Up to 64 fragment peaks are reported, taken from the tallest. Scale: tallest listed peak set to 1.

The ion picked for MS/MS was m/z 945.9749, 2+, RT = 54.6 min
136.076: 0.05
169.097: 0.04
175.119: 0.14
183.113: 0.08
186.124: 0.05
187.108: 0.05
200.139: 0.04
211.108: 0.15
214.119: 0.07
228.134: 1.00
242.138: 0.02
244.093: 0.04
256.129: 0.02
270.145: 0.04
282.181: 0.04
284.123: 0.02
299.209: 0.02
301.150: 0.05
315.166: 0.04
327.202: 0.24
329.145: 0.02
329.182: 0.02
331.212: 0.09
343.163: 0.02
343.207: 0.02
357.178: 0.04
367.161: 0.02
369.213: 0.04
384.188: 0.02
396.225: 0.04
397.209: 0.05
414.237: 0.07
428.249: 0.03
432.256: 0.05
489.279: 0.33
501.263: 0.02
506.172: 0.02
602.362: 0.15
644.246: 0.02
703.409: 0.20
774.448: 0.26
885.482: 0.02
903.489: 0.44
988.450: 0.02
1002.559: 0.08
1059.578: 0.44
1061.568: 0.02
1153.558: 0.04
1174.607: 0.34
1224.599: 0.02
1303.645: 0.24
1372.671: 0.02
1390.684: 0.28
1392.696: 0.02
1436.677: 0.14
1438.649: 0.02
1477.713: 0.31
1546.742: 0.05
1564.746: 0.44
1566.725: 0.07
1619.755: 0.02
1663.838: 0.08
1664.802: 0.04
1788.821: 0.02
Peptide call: LNVSSSEDGVEATIGTGVR
Match confidence: 0.99
Alternative assignments: none found
Formula: C77H131N23O32 | Intensity explained: 85% | Backbone bonds with an ion: 16 of 18 | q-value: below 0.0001 | From protein: Outer membrane protein beta-barrel domain-containing protein (MXAN_7317, Q1CVZ3) | Taxon: Myxococcus xanthus | Measured neutral mass: 1889.935 Da
What each peak is:
y1+: 175.119
y3+: 331.212
y4+: 432.256
y5+: 489.279
y6+: 602.362
y7+: 703.409
y8+: 774.448
y9+: 903.489
y10+: 1002.559
y11+: 1059.578
y12+: 1174.607
y13+: 1303.645
y14+: 1390.684
y15+: 1477.713
y16+: 1564.746
b2+: 228.134
b3+: 327.202
b4+: 414.237
b5+: 501.263
b10+: 988.450
y9-H2O+: 885.482
y14-H2O+: 1372.671
y16-H2O+: 1546.742
b2-NH3+: 211.108
b4-H2O+: 396.225
b4-NH3+: 397.209
a2+: 200.139
a3+: 299.209
VS-H2O internal: 169.097
NV-CO internal: 186.124
VS internal: 187.108
NV internal: 214.119
NVS internal: 301.150
GTGV internal: 315.166
IGTG internal: 329.182
GVEA internal: 357.178

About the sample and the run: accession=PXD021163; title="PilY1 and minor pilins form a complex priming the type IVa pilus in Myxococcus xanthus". The biological material was derived from Myxococcus xanthus DK 1622. Sample details: strain: DK1622 derivative. The peptides come from proteins digested with trypsin. The measurements were made on Q Exactive.